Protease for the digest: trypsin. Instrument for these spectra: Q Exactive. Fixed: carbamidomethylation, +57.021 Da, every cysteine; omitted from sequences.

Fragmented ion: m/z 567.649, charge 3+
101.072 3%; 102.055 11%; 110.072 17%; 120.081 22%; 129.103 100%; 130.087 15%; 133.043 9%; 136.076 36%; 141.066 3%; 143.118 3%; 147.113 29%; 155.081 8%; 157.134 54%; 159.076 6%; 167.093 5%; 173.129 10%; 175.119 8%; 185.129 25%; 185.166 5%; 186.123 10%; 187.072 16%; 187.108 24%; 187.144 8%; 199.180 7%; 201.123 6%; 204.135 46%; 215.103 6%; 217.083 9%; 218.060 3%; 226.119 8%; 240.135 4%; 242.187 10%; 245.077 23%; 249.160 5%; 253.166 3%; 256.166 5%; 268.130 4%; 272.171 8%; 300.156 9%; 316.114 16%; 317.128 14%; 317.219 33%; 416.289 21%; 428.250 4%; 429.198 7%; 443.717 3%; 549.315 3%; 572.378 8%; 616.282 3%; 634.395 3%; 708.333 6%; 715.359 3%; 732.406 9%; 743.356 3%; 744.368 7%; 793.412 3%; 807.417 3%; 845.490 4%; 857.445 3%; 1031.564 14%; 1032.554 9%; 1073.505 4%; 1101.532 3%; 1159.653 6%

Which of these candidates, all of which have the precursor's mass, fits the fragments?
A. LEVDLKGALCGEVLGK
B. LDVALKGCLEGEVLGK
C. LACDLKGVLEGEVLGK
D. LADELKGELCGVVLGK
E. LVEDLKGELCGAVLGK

The answer is D.

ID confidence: almost certain
Ions assigned: 129.103 [y1-H2O] | 157.134 [a2] | 204.135 [y2] | 317.219 [y3] | 147.113 [y1] | 185.129 [b2] | 187.108 [y2-NH3] | 416.289 [y4] | 316.114 [int(ADE)] | 130.087 [y1-NH3] | 1031.564 [y10] | 317.128 [int(CGV)] | 102.055 [imm. E] | 186.123 [y2-H2O] | 133.043 [imm. C(cam)] | 732.406 [y7] | 300.156 [b3] | 572.378 [y6] | 429.198 [b4] | 1159.653 [y11] | 256.166 [int(GVV)] | 845.490 [y8] | 428.250 [int(ELKG)]